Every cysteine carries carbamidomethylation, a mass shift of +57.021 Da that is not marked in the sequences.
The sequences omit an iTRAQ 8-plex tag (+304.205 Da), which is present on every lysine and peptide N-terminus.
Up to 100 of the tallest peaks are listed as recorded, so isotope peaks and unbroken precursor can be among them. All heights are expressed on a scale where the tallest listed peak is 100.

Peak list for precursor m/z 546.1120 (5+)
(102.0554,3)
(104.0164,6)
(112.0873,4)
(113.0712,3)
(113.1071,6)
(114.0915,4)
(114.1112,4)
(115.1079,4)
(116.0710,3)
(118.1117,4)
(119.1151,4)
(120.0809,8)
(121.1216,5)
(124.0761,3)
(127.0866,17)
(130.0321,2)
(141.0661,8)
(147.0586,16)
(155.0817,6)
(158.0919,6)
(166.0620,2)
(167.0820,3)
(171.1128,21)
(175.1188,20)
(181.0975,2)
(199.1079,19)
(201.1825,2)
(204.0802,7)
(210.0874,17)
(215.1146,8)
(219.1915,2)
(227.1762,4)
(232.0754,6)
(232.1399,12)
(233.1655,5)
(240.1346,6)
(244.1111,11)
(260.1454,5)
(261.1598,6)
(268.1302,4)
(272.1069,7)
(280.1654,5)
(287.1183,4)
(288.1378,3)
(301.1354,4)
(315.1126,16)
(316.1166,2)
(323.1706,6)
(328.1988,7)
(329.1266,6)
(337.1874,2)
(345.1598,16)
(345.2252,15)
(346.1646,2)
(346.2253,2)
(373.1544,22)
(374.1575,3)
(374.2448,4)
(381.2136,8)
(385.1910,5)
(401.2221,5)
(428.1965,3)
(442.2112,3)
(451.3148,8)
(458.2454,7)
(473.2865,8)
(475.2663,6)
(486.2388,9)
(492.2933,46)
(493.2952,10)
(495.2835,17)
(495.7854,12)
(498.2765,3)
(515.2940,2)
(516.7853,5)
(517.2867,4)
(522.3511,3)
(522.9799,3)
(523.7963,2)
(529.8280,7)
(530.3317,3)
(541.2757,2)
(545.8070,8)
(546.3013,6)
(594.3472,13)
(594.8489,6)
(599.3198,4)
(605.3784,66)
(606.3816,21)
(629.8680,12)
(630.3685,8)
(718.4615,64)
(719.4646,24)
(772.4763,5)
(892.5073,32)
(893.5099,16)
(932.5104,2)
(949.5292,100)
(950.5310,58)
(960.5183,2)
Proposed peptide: RELLELEALSTAVESTGTAK - 0.90
Share of listed intensity explained: 10% | Backbone bonds with an ion: 6 of 19 | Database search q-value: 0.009 | Protein match: Major vault protein (MVP, A0A452DVK6) | Residues: 704-723 | Observed mass: 2725.524 Da | Residues whose order the peaks leave open: R1-E5, L9-T18
Annotated peaks: 451.3148 [y1 +K], 522.3511 [y2 +A], 473.2865 [b5++], 529.8280 [b6++ +L], 594.3472 [b7++ +E], 629.8680 [b8++ +A], 102.0554 [Imm-E], 112.0873 [Imm-R-NH3], 113.1071 [reporter ion], 114.1112 [reporter ion], 115.1079 [reporter ion], 118.1117 [reporter ion], 119.1151 [reporter ion], 121.1216 [reporter ion], 530.3317 [b6++ iso1], 594.8489 [b7++ iso1], 630.3685 [b8++ iso1]

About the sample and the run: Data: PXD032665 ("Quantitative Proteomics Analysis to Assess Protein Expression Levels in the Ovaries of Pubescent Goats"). The sample was prepared from Capra hircus. The protease here was trypsin. Instrument: Q Exactive HF.